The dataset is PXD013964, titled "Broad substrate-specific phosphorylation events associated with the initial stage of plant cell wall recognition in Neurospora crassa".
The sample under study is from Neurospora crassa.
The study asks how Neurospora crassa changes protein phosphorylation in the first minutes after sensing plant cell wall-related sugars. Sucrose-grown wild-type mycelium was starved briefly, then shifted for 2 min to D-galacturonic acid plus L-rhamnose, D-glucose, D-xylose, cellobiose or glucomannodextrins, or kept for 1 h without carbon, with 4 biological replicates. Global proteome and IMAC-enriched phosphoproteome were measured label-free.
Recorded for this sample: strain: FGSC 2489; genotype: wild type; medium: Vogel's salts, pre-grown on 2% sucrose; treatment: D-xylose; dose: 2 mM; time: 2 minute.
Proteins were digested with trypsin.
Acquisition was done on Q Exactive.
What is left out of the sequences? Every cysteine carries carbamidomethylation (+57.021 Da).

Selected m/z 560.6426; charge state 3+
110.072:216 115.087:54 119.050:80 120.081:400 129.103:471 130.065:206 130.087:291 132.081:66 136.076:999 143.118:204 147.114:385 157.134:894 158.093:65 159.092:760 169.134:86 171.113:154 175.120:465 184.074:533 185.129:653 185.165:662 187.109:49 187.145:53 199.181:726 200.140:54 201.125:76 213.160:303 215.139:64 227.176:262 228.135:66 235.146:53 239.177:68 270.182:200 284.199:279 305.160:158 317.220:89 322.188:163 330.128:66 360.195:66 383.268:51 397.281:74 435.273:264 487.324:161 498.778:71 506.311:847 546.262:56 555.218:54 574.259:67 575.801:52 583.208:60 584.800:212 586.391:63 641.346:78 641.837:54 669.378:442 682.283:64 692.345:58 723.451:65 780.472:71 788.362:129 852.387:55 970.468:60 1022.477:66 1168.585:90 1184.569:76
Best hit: LLVGIVDDWYALFR
How sure: high
Chemical formula: C82H122N18O20 | Calculated monoisotopic mass: 1678.9083 Da | Intensity explained: 64% | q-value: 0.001 | Protein match: S-adenosyl-L-methionine-dependent methyltransferase (NCU04907, Q7S3W0) | Position in protein: 208-221 | Organism: Neurospora crassa | Measured neutral mass: 1678.906 Da
Interpreted peaks: 120.081 -> imm(F), 136.076 -> imm(Y), 143.118 -> internal GI-28, 157.134 -> internal AL-28, 158.093 -> y1-17, 159.092 -> imm(W), 171.113 -> internal GI, 175.120 -> y1, 185.129 -> internal AL, 185.165 -> internal LV-28, 199.181 -> a2, 213.160 -> internal LV, 227.176 -> b2, 270.182 -> internal LVG, 305.160 -> y2-17, 322.188 -> y2, 330.128 -> internal VDD, 383.268 -> b4, 435.273 -> y3, 506.311 -> y4, 669.378 -> y5, 970.468 -> y7, 1184.569 -> y9